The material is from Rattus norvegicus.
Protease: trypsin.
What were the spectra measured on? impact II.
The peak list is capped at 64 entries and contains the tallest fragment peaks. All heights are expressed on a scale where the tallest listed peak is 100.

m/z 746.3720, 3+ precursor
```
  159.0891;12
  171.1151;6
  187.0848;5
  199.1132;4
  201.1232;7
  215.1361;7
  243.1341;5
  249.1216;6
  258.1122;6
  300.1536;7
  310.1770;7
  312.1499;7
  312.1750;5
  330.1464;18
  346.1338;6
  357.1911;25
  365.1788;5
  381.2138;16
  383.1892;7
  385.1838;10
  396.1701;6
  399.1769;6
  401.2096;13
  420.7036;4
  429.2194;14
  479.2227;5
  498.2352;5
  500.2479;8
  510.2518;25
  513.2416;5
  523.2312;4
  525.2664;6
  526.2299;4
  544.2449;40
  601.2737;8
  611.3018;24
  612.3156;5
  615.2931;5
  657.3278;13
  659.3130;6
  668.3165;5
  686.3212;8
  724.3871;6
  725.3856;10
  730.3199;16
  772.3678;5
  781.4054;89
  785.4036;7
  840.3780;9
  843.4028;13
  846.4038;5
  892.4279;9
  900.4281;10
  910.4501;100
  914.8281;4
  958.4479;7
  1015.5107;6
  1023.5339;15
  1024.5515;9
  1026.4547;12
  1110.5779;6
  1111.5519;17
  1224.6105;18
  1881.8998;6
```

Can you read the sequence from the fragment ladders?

The 3+ precursor at m/z 746.3720 corresponds to a neutral mass of 2236.094 Da.

For the y series, read from the C-terminus and start from water plus a proton (19.018):
y2 310.1770: +291.1592 = maybe K + Y; order not shown
y3 381.2138: +71.0368 = A
y4 510.2518: +129.0380 = E
y5 611.3018: +101.0500 = T
y6 724.3871: +113.0853 = L/I
y7 781.4054: +57.0183 = G
y8 910.4501: +129.0447 = E
y9 1023.5339: +113.0838 = L/I
y10 1110.5779: +87.0440 = S
y11 1224.6105: +114.0326 = N
Subtracting the last y ion from MH+: 1012.49 = a gap, left open

Here is the b series, read from the N-terminus and starting from a proton (1.007):
b2 171.1151: +170.1078 = maybe A + V, or G + L/I; order not shown
b3 357.1911: +186.0760 = W
b? 686.3212: +329.1301 = a gap, left open
b? 785.4036: +99.0824 = V
b? 900.4281: +115.0245 = D

The complement of y 1224.6105 lies 113.07 from b 900.4281: L/I

So far the sequence reads {170.1078}W{329.1301}VDLNSLEGLTEA{291.1592}, with masses in place of the unread parts. Each L may be isoleucine.

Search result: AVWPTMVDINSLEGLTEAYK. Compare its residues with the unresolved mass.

170.1078 Da is AV, whose residues add up to 170.106.
329.1301 Da is PTM, whose residues add up to 329.141.
291.1592 Da is YK, whose residues add up to 291.158.
The peptide's calculated mass is 2236.109 Da.

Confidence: 0.99
Peak annotations: y8+ = 910.4501 | y7+ = 781.4054 | int. PTMVD = 544.2449 | b3+ = 357.1911 | y4+ = 510.2518 | y5+ = 611.3018 | y11+ = 1224.6105 | int. PTM = 330.1464 | y3+ = 381.2138 | y9+ = 1023.5339 | int. PTMV = 429.2194 | int. PTMVDI = 657.3278 | immonium W = 159.0891 | b8+ = 900.4281 | int. WPT = 385.1838 | y16++ = 892.4279 | b6+ = 686.3212 | b7+ = 785.4036 | y2+ = 310.1770 | int. LEG = 300.1536 | int. SL = 201.1232 | y6+ = 724.3871 | b2+ = 171.1151 | y10+ = 1110.5779 | int. LE = 243.1341 | b6-H2O+ = 668.3165